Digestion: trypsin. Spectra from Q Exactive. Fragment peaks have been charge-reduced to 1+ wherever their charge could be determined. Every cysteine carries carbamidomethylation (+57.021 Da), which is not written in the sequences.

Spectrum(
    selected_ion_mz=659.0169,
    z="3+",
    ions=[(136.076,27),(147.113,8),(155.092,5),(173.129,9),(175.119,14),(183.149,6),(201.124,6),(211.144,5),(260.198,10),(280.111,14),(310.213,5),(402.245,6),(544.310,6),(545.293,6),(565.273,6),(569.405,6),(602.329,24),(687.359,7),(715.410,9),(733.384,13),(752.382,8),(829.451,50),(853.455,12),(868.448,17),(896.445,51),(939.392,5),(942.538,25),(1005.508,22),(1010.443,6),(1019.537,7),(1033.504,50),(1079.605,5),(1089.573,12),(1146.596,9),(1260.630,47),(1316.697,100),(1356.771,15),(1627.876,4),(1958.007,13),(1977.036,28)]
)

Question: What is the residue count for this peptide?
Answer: A total of 17 residues.

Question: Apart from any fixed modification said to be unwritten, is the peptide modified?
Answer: No, nothing to report.

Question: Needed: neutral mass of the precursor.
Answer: By the relation M = (m/z − 1.00728) × 3, M is 1974.029 Da.

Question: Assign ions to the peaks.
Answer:
* 175.119 = y1
* 402.245 = y4
* 602.329 = y6
* 715.410 = y7
* 829.451 = y8
* 942.538 = y9
* 1079.605 = y10
* 733.384 = b6
* 896.445 = b7
* 1033.504 = b8
* 1146.596 = b9
* 1260.630 = b10
* 687.359 = b11(2+)
* 868.448 = a7
* 1005.508 = a8
* 136.076 = immonium Y

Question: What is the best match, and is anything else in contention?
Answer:
- RMQFLGYHLNIAEVGAR, 99%